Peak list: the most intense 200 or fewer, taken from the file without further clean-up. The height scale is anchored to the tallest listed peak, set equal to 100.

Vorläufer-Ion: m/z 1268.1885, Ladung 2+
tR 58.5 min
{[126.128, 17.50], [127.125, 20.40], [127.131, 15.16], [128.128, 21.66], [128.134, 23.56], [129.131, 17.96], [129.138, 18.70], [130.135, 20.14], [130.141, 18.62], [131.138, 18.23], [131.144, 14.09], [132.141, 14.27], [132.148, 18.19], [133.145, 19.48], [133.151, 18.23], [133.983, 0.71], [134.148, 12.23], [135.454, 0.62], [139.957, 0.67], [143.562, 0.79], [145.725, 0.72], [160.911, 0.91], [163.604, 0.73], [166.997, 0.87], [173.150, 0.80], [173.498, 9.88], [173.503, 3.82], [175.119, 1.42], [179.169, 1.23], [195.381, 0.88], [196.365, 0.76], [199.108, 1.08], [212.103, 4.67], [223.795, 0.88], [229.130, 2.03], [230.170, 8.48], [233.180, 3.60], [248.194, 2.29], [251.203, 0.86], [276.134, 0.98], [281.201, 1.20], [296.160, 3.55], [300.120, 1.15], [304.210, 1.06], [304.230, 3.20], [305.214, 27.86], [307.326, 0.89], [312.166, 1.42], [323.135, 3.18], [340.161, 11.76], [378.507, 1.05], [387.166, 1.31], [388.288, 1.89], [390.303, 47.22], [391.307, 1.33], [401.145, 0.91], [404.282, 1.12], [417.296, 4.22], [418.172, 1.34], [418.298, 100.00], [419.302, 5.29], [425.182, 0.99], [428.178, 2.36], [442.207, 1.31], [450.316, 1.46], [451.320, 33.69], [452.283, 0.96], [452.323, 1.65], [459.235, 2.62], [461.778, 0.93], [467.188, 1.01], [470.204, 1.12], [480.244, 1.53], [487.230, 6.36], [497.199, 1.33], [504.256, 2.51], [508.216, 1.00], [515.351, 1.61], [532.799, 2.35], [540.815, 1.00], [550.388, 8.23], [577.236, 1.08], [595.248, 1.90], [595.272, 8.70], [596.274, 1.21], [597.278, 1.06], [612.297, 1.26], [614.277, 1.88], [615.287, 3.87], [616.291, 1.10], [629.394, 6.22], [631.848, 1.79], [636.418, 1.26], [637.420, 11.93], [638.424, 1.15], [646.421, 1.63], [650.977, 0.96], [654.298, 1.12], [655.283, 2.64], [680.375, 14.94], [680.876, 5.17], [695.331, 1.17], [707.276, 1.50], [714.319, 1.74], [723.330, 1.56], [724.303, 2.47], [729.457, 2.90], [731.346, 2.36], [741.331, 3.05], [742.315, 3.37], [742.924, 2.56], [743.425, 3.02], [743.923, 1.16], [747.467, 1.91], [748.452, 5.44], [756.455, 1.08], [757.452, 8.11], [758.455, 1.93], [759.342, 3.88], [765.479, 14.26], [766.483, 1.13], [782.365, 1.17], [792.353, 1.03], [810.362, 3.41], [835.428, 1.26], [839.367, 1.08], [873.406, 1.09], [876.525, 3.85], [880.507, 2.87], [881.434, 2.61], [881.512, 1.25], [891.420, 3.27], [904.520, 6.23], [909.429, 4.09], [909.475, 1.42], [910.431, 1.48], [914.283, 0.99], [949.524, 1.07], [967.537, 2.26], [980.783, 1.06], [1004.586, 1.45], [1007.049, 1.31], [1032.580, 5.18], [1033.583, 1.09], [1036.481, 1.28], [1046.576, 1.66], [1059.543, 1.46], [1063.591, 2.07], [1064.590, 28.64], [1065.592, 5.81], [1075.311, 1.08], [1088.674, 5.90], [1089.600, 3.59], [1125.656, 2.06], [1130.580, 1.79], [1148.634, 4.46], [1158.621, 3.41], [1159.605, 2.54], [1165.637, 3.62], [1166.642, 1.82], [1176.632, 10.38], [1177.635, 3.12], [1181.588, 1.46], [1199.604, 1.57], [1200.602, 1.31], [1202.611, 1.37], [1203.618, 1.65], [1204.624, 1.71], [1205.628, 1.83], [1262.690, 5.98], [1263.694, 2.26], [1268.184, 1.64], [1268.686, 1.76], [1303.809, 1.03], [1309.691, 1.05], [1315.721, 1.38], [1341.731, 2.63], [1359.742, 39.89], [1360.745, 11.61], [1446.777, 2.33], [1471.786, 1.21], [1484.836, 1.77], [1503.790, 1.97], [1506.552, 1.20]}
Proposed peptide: (+304.21)-IPNQFQGSPPTPSDQSVK(+304.21) (prob. 99%)
Chemical formula: C100[13C]14H181N25[15N]4O35
Calculated mass: 2534.3626 Da
Mass error: -0.1 ppm
Matched intensity: 82%
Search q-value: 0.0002
Organism: Rattus norvegicus
Precursor neutral mass: 2534.362 Da
Stretches of unproven order: none
Interpreted peaks: 126.128 -> reporter, 127.125 -> reporter, 127.131 -> reporter, 128.128 -> reporter, 128.134 -> reporter, 129.131 -> reporter, 129.138 -> reporter, 130.135 -> reporter, 130.141 -> reporter, 131.138 -> reporter, 131.144 -> reporter, 132.141 -> reporter, 132.148 -> reporter, 133.145 -> reporter, 133.151 -> reporter, 134.148 -> reporter, 199.108 -> int(PT), 212.103 -> int(PN), 276.134 -> int(QF), 296.160 -> int(PPT), 300.120 -> int(PSD), 305.214 -> tag ion, 340.161 -> int(PNQ), 390.303 -> a1, 391.307 -> a1 13C, 418.298 -> b1, 419.302 -> b1 13C, 428.178 -> int(PSDQ), 451.320 -> y1, 452.323 -> y1 13C, 480.244 -> int(PPTPS), 487.230 -> int(PNQF), 515.351 -> b2, 550.388 -> y2, 595.272 -> int(PPTPSD), 596.274 -> int(PPTPSD) 13C, 614.277 -> int(PSDQSV), 615.287 -> int(PNQFQ), 616.291 -> int(PNQFQ) 13C, 629.394 -> b3, 631.848 -> y9(2+), 637.420 -> y3, 638.424 -> y3 13C, 680.375 -> y10(2+), 680.876 -> y10(2+) 13C, 729.457 -> a4, 747.467 -> y4-H2O, 748.452 -> y4-NH3, 757.452 -> b4, 758.455 -> b4 13C, 765.479 -> y4, 766.483 -> y4 13C, 876.525 -> a5, 880.507 -> y5, 881.512 -> y5 13C, 904.520 -> b5, 949.524 -> y6-H2O, 967.537 -> y6, 1004.586 -> a6, 1032.580 -> b6, 1033.583 -> b6 13C, 1046.576 -> y7-H2O, 1059.543 -> y17(2+), 1064.590 -> y7, 1065.592 -> y7 13C, 1089.600 -> b7, 1148.634 -> a8, 1158.621 -> b8-H2O, 1159.605 -> b8-NH3, 1165.637 -> y8, 1166.642 -> y8 13C, 1176.632 -> b8, 1177.635 -> b8 13C, 1262.690 -> y9, 1263.694 -> y9 13C, 1268.184 -> parent(2+), 1268.686 -> parent(2+) 13C, 1341.731 -> y10-H2O, 1359.742 -> y10, 1360.745 -> y10 13C, 1446.777 -> y11, 1471.786 -> b11, 1503.790 -> y12

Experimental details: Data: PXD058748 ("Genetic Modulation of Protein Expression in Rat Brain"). Sample organism: Rattus norvegicus. Sample conditions: material: whole brain. Enzyme used for proteolysis: trypsin. These are HCD spectra acquired on Orbitrap Fusion.